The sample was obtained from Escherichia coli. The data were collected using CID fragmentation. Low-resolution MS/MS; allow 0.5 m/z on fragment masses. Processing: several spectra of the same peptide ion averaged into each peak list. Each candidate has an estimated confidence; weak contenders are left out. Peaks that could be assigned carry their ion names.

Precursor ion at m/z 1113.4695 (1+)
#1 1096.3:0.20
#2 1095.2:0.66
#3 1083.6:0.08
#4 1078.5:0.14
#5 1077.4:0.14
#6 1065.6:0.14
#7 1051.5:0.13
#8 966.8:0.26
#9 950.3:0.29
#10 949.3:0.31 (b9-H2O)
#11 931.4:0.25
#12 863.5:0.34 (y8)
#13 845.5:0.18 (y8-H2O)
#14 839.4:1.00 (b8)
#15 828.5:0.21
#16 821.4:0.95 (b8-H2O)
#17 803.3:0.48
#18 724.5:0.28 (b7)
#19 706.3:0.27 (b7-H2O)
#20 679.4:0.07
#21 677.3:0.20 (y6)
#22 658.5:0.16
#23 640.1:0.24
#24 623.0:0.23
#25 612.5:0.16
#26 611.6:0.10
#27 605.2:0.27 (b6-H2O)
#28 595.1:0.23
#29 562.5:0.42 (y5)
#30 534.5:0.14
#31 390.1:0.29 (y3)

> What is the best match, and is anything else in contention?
{"YSGEDATDQK": 0.99}